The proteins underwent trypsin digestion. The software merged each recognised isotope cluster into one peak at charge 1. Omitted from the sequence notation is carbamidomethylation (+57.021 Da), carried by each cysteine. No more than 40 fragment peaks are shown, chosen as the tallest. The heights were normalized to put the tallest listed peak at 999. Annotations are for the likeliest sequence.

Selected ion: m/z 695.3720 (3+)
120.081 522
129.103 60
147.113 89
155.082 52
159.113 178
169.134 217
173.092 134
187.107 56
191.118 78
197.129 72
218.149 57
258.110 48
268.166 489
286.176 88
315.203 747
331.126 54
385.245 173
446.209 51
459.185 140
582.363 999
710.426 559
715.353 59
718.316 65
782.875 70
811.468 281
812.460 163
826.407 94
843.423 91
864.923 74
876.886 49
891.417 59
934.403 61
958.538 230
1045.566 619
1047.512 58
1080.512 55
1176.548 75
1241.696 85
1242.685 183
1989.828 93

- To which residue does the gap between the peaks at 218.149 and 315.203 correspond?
  Delta = 97.054; match: proline (P) (residue mass 97.053).

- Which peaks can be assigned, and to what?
  120.081 = imm. F, 129.103 = y1-H2O, 147.113 = y1, 155.082 = b2-H2O, 159.113 = int VS-CO, 169.134 = int PV-CO, 173.092 = b2, 187.107 = int VS, 197.129 = int PV, 218.149 = y2, 258.110 = int EQ, 268.166 = b3-H2O, 286.176 = b3, 315.203 = y3, 331.126 = int SNE, 385.245 = b4, 459.185 = int SNEQ, 582.363 = y6, 710.426 = y8, 715.353 = b7, 811.468 = y9, 826.407 = b8-NH3, 843.423 = b8, 958.538 = y10, 1045.566 = y11, 1241.696 = y13

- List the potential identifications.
  ATLVSNEQPVSFTGAPGLPAK (near certain, 99%)

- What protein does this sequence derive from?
  Calcium channel flower (LOC113501107, A0A7E5WCP3, Trichoplusia ni), residues 174 to 194.

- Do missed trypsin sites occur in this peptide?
  Zero.